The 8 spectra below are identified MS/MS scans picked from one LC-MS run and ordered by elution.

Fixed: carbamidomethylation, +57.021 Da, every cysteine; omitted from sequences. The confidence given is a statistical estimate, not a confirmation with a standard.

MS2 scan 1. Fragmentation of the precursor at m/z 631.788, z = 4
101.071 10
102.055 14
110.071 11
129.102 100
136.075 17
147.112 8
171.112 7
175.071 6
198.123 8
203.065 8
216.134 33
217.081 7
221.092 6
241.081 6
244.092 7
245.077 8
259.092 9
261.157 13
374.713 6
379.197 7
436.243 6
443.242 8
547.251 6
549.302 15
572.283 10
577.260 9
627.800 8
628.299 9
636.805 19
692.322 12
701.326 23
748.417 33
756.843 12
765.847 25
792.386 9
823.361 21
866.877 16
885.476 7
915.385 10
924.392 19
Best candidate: SKYGLQDSDEEEEEHPSKTSTK
Posterior probability: 0.99
Formula: C104H162N28O45
From protein: Nuclear pore complex protein Nup98-Nup96 (NUP98, P52948)
Taxon: Homo sapiens
Observed mass: 2523.123 Da
Annotated peaks: 129.102 is y1-H2O | 748.417 is y7 | 216.134 is b2 | 765.847 is y13++ | 701.326 is y12++ | 823.361 is y14++ | 924.392 is y16++ | 636.805 is y11++ | 136.075 is Imm-Y | 866.877 is y15++ | 549.302 is b5 | 102.055 is Imm-E | 756.843 is y13-H2O++ | 692.322 is y12-H2O++ | 110.071 is Imm-H | 572.283 is y10++ | 915.385 is y16-H2O++ | 101.071 is Imm-Q | 792.386 is b7 | 259.092 is int(EE) | 628.299 is y11-H2O++ 13C | 245.077 is int(DE) | 147.112 is y1 | 203.065 is int(DS) | 627.800 is y11-H2O++ | 198.123 is b2-H2O | 443.242 is y8++ | 885.476 is y8 | 217.081 is int(DE-CO) | 171.112 is int(GL) | 379.197 is b3 | 244.092 is int(QD) | 436.243 is y4 | 175.071 is int(DS-CO) | 221.092 is int(YG) | 241.081 is int(EE-H2O) | 374.713 is y7++

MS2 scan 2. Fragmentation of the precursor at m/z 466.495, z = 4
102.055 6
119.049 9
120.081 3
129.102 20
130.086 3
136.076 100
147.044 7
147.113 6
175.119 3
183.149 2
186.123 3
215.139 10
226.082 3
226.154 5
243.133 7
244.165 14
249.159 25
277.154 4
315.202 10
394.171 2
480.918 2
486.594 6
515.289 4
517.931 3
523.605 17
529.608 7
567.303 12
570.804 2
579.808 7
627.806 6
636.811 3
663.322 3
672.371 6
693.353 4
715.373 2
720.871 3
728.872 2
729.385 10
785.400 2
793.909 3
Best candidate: YLENGKETLQRTDAPK
Posterior probability: 0.99
Formula: C80H131N23O28
Observed mass: 1861.951 Da
Annotated peaks: 136.076 is Imm-Y | 249.159 is a2 | 129.102 is y1-H2O | 244.165 is y2 | 567.303 is y15+++ | 315.202 is y3 | 215.139 is int(TL) | 729.385 is y13++ | 579.808 is y10++ | 243.133 is int(LE) | 529.608 is y14+++ | 147.113 is y1 | 102.055 is Imm-E | 672.371 is y12++ | 486.594 is y13+++ | 226.154 is y2-H2O | 515.289 is y9++ | 277.154 is b2 | 793.909 is y14++ | 130.086 is y1-NH3 | 720.871 is y13-NH3++ | 186.123 is int(GK) | 785.400 is y14-NH3++ | 570.804 is y10-H2O++

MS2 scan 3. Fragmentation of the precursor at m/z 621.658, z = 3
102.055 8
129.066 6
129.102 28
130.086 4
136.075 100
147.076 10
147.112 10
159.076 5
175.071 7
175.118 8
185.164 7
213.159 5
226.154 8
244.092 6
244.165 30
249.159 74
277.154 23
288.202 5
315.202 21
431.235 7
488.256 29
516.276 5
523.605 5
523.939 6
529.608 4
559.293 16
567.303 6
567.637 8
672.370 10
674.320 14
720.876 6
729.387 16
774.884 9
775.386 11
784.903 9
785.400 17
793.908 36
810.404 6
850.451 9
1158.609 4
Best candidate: YLENGKETLQRTDAPK
Posterior probability: 0.99
Formula: C80H131N23O28
Observed mass: 1861.952 Da
Annotated peaks: 136.075 is Imm-Y | 249.159 is a2 | 793.908 is y14++ | 244.165 is y2 | 129.102 is y1-H2O | 277.154 is b2 | 315.202 is y3 | 785.400 is y14-NH3++ | 729.387 is y13++ | 775.386 is b13++ 13C | 147.112 is y1 | 672.370 is y12++ | 784.903 is y14-H2O++ | 850.451 is y15++ | 774.884 is b13++ | 567.637 is y15+++ 13C | 226.154 is y2-H2O | 102.055 is Imm-E | 810.404 is b14++ | 244.092 is int(EN) | 720.876 is y13-NH3++ | 567.303 is y15+++ | 130.086 is y1-NH3 | 1158.609 is y10 | 529.608 is y14+++

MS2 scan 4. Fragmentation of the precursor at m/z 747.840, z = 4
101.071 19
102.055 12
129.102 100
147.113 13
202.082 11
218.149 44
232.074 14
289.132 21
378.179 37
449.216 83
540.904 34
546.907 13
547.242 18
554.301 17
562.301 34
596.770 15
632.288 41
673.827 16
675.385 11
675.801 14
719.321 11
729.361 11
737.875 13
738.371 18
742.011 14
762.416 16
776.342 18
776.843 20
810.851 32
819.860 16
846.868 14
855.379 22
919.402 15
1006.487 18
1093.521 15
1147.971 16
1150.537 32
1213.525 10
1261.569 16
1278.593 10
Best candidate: KSSGGKGGSCSQAASSNSAQGSDESLIACKA with an M+1 precursor
Posterior probability: 0.90
Formula: C115H195N39O50S2
Observed mass: 2987.331 Da (M+1 peak)
Annotated peaks: 449.216 is y4 | 218.149 is y2 | 632.288 is b14++ | 378.179 is y3 | 562.301 is y5 | 1150.537 is y11 | 810.851 is b18-H2O++ | 855.379 is b19++ | 289.132 is int(CK) | 776.843 is b17++ 13C | 101.071 is Imm-Q | 547.242 is b18+++ 13C | 776.342 is b17++ | 1006.487 is y9 | 1147.971 is b25-H2O++ | 762.416 is y7 | 819.860 is b18++ | 1261.569 is y12-NH3 | 596.770 is b13++ | 1093.521 is y10 | 919.402 is b20++ | 846.868 is b19-NH3++ | 675.801 is b15++ | 232.074 is int(AC) | 546.907 is b18+++ | 102.055 is Imm-E | 719.321 is b16++ | 202.082 is int(SN) | 675.385 is y6 | 1278.593 is y12 | 1213.525 is b26++

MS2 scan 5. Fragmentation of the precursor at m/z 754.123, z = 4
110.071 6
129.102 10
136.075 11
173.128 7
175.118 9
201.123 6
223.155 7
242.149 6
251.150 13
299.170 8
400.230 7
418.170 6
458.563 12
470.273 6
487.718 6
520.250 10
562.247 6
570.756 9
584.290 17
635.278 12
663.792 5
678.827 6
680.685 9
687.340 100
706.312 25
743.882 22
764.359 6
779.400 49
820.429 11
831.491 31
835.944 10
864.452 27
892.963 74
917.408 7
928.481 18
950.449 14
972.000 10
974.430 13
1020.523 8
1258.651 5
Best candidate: GEPHDVAPNGPSAGGLAIPQSSSSSSRPPTR
Posterior probability: 0.90
Formula: C125H201N41O46
From protein: Serine/threonine-protein kinase PAK 4 (PAK4, O96013)
Taxon: Homo sapiens
Observed mass: 3012.463 Da
Annotated peaks: 687.340 is y13++ | 892.963 is y18++ | 779.400 is y15++ | 864.452 is y17++ | 706.312 is b7 | 743.882 is y14++ | 928.481 is y19++ | 974.430 is b10 | 458.563 is y13+++ | 635.278 is b6 | 835.944 is y16++ | 972.000 is y20++ | 520.250 is int(PHDVA) | 680.685 is y21+++ | 570.756 is b12-H2O++ | 175.118 is y1 | 299.170 is int(AGGL) | 1020.523 is y21++ | 917.408 is b9 | 110.071 is Imm-H | 242.149 is int(GLA) | 678.827 is y13-NH3++ | 764.359 is b17++ | 470.273 is y4 | 487.718 is b10++ | 663.792 is b15-NH3++

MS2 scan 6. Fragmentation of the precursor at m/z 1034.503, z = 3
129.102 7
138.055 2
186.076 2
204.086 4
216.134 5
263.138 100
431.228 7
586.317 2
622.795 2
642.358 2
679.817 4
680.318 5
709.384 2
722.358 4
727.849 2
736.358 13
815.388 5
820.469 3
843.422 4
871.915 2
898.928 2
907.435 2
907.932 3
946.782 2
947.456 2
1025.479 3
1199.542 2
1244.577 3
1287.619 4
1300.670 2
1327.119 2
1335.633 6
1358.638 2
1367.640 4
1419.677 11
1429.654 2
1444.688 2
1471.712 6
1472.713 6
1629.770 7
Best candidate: SKVVGDRENGSDNLPSSAGSGDKPLSDPAPF with an M+1 precursor
Posterior probability: 0.90
Formula: C130H206N38O50
From protein: Tumor protein D54 (TPD52L2, O43399)
Taxon: Homo sapiens
Observed mass: 3100.487 Da (M+1 peak)
Annotated peaks: 263.138 is y2 | 736.358 is b14++ | 1419.677 is b29++ | 1629.770 is y17 | 431.228 is y4 | 1335.633 is b27++ | 1472.713 is b14 13C | 1471.712 is b14 | 216.134 is b2 | 815.388 is y17++ | 680.318 is b13++ 13C | 679.817 is b13++ | 843.422 is y8 | 1287.619 is y13 | 907.932 is b18++ 13C | 1244.577 is b12 | 727.849 is b14-NH3++ | 871.915 is b17++ | 586.317 is b6 | 907.435 is b18++ | 1327.119 is b27-NH3++ | 1358.638 is b13 | 898.928 is b18-NH3++ | 622.795 is b12++

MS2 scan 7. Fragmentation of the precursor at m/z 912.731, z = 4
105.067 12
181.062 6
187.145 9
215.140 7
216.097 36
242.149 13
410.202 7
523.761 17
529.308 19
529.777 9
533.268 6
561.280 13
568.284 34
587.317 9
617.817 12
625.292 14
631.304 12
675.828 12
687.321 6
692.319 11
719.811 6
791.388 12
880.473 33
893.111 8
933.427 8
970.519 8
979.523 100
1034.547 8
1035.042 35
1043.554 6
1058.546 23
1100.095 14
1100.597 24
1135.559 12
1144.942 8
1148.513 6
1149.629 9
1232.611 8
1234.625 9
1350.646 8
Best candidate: SQPPSQPEDLSLAVLQPTPQVTQEQGHLLPERK
Posterior probability: 0.90
Formula: C159H259N45O53
From protein: Pinin (PNN, Q9H307)
Taxon: Homo sapiens
Observed mass: 3646.895 Da
Annotated peaks: 979.523 is y17++ | 216.097 is b2 | 1035.042 is y18-NH3++ | 880.473 is y15++ | 1100.597 is y19++ 13C | 529.308 is y4 | 625.292 is b6 | 1100.095 is y19++ | 242.149 is int(LQ) | 587.317 is y15+++ | 1149.629 is y20++ | 970.519 is y17-H2O++ | 1350.646 is b13 | 1144.942 is y31+++ | 1034.547 is y18-H2O++ | 410.202 is b4 | 1043.554 is y18++ | 1148.513 is b11-H2O

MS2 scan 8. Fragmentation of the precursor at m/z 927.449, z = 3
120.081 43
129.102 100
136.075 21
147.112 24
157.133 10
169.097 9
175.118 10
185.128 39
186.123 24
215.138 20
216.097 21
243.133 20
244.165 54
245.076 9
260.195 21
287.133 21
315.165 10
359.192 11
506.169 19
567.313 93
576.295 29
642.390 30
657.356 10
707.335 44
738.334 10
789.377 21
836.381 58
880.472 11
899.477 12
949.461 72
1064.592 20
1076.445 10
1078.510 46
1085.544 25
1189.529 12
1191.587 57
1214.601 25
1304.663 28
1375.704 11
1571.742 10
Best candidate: GEKPDEFESGISQALLELEMNSDLK with an M+1 precursor
Posterior probability: 0.90
Formula: C119H191N29O45S
From protein: Small ribosomal subunit protein eS7 (RPS7, P62081)
Taxon: Homo sapiens
Observed mass: 2779.325 Da (M+1 peak)
Annotated peaks: 129.102 is y1-H2O | 949.461 is y8 | 836.381 is y7 | 1191.587 is y10 | 1078.510 is y9 | 707.335 is y6 | 120.081 is Imm-F | 185.128 is int(AL) | 576.295 is y5 | 1304.663 is y11 | 147.112 is y1 | 216.097 is int(SQ) | 287.133 is int(SQA) | 260.195 is y2 | 215.138 is int(LE-CO) | 243.133 is int(LE) | 1189.529 is b11 | 1375.704 is y12 | 1076.445 is b10 | 738.334 is b14++ | 315.165 is b3 | 157.133 is int(AL-CO) | 245.076 is int(DE)

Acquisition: The sample under study is from Homo sapiens. Sample details: method: strong cation exchange fractionation; extract: strong cation exchange peptide fraction; fraction: SCX fraction 5. The spectra were recorded with HCD fragmentation.